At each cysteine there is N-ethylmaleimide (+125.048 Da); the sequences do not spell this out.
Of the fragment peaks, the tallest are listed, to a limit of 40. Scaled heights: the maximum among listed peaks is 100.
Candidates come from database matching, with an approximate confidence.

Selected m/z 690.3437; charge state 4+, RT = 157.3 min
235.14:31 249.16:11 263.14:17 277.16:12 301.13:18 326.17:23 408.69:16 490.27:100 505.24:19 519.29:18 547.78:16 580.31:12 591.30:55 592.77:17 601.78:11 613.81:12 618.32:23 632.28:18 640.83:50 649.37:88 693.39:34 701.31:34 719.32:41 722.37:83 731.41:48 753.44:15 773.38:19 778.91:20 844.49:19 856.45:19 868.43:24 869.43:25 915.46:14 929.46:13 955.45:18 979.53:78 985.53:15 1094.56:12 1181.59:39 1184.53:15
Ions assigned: y6 at 753.44, y8 +PE at 979.53, y8++ at 490.27, y9 +D at 1094.56, y9++ at 547.78, y10 +S at 1181.59, y10++ at 591.30, y11++ +V at 640.83, y12++ +Y at 722.37, y13++ +L at 778.91, y16++ +DGT at 915.46, b2 +YH at 301.13, b5 +M(+15.99)AL at 632.28, b6 +S at 719.32, b7++ +P at 408.69, b8 +L at 929.46, b11++ +DGT at 601.78, b6-H2O at 701.31, b11-H2O at 1184.53, b11-H2O++ at 592.77, internal YV-CO at 235.14, internal LY-CO at 249.16, internal YV at 263.14, internal LY at 277.16, internal PLD at 326.17
Possible sequences:
#1 YHM(+15.99)ALSPLDGTLYVSDPESHQIIR [high]
Formula: C122H188N32O39S | Error: +0.9 ppm | Explained intensity: 66% | Bond coverage: 12 of 23 | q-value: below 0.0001 | Organism: Drosophila melanogaster
Looks chimeric with: HSELLLYQNQILIESNR/3 at m/z 690.70, with y4 at 505.24, b5 at 580.31, y5 at 618.32, b6 at 693.39, y6 at 731.41, y7 at 844.49, b7 at 856.45

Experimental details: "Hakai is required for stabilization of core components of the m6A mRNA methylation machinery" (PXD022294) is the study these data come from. The sample was taken from Drosophila melanogaster. Sample conditions: strain: S2R+; material: cells; genotype: control knockdown (lacZ dsRNA). Proteins were cut into peptides with trypsin. Data were collected with HCD fragmentation on Q Exactive Plus.